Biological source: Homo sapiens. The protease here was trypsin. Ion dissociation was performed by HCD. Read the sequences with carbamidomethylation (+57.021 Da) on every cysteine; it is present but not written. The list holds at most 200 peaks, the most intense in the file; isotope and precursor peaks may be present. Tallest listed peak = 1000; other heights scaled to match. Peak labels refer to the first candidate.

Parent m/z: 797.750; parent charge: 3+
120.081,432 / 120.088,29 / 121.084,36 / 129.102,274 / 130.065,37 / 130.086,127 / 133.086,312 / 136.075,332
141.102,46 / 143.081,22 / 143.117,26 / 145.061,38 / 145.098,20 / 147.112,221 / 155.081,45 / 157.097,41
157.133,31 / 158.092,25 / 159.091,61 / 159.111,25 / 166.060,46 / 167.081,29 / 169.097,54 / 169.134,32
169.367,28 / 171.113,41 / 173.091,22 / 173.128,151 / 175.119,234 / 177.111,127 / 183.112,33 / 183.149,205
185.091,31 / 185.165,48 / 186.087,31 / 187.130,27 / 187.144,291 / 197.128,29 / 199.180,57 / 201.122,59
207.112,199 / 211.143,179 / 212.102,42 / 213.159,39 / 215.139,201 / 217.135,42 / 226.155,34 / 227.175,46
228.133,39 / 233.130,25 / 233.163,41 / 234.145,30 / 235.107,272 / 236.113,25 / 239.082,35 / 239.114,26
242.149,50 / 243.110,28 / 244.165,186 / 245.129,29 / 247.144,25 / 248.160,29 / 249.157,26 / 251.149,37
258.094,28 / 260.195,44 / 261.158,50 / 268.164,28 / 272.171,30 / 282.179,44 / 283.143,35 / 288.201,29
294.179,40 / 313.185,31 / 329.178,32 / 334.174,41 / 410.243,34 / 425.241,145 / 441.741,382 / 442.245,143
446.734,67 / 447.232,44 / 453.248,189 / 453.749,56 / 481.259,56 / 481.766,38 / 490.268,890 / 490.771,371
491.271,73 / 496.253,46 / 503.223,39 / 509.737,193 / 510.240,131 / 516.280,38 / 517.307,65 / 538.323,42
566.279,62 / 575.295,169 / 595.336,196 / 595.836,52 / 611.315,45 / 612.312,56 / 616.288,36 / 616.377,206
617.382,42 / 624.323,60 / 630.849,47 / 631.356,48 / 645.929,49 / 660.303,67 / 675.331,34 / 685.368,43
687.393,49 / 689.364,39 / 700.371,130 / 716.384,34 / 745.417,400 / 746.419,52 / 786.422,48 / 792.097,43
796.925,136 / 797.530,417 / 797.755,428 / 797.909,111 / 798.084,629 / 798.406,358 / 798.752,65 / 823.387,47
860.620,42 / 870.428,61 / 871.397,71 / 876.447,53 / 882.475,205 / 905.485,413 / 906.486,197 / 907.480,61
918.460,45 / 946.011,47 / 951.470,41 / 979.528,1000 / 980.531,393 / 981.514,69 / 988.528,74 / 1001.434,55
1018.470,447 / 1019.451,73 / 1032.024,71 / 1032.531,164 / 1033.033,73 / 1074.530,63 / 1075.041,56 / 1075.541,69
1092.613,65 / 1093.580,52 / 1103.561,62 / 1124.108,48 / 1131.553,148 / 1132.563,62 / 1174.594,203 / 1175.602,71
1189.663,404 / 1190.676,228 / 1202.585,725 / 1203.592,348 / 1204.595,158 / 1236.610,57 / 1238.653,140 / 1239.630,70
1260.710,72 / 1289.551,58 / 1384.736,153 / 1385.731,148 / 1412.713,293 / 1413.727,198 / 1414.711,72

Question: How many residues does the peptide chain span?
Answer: A total of 21 residues.

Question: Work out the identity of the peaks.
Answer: {"120.081": "Imm-F", "121.084": "Imm-F+i", "141.102": "int(AP-28)", "145.061": "b1", "158.092": "y1-17", "169.097": "int(AP)", "173.128": "int(VT-28)", "175.119": "y1", "183.112": "int(VT-18)", "183.149": "int(PL-28)", "186.087": "int(NA)", "201.122": "int(VT)", "211.143": "int(PL)", "212.102": "int(PN)", "233.163": "int(FL-28)", "242.149": "int(QL)", "261.158": "int(FL)", "282.179": "int(LAP)", "288.201": "y2", "329.178": "int(VTQ)", "441.741": "y7^2", "442.245": "y7^2+i", "481.259": "y8-18^2", "490.268": "y8^2", "490.771": "y8^2+i", "491.271": "y8^2+2i", "509.737": "b9^2", "510.240": "b9^2+i", "517.307": "y4", "566.279": "b10^2", "595.336": "y10^2", "595.836": "y10^2+i", "616.377": "y5", "617.382": "y5+i", "630.849": "y11^2", "631.356": "y11^2+i", "660.303": "b6", "687.393": "y12^2", "745.417": "y6", "746.419": "y6+i", "797.755": "prec^3", "798.084": "prec^3+i", "871.397": "b8", "882.475": "y7", "979.528": "y8", "980.531": "y8+i", "1001.434": "b9-17", "1018.470": "b9", "1092.613": "y9", "1103.561": "a10", "1124.108": "y20^2", "1131.553": "b10", "1132.563": "b10+i", "1174.594": "a11", "1175.602": "a11+i", "1189.663": "y10", "1190.676": "y10+i", "1202.585": "b11", "1203.592": "b11+i", "1204.595": "b11+2i", "1260.710": "y11", "1384.736": "a13", "1385.731": "a13+i", "1412.713": "b13", "1413.727": "b13+i"}

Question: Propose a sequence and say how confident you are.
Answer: [+43.0058]-TSNASRPNFLAPLPHEVTQLR
Conf.: 0.99

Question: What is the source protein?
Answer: SH3 and PX domain-containing protein 2B (SH3PXD2B, A1X283), residues 428 to 448.

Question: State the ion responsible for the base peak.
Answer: The ion observed at m/z 979.528 is y8. It represents the last 8 residues (PHEVTQLR), charge 1+.

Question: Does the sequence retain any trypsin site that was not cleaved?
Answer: Missed sites: 0.